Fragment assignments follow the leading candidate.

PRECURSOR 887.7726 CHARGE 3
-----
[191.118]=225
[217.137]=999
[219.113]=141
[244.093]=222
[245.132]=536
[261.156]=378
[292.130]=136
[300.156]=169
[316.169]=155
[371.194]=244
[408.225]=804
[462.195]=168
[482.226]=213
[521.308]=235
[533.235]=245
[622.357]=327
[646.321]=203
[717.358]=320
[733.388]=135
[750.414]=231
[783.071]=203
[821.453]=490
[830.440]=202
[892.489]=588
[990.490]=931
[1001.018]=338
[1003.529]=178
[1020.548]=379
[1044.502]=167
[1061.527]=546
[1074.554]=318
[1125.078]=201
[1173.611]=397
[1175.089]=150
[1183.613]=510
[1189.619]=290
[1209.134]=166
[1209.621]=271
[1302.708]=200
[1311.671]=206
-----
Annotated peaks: 191.118: a2, 219.113: b2, 244.093: internal QD, 261.156: y2, 292.130: internal QY, 300.156: internal DAL, 371.194: internal DALA, 408.225: y3, 462.195: b4, 521.308: y4, 533.235: b5, 622.357: y5, 646.321: b6, 717.358: b7, 733.388: y6-NH3, 750.414: y6, 821.453: y7, 830.440: b8, 892.489: y8, 1003.529: y9-NH3, 1020.548: y9, 1183.613: y10, 1311.671: y11
Call: AFQDALALYNNEQYQAAQTIFNK 99%
Formula: C120H177N31O38 | Error: +3.3 ppm | Intensity explained: 53% | Bond coverage: 16 of 22

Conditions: Sample origin: Maribacter sp. MAR_2009_72. Sample conditions: strain: MAR_2009_72 (DSM 29384); material: cells; medium: HaHa_100V with 0.3 g/L casamino acids; treatment: galactose; dose: 2 g/L; time: harvest at OD600 0.25. Proteolysis was carried out with trypsin. Acquired on Q Exactive HF with HCD.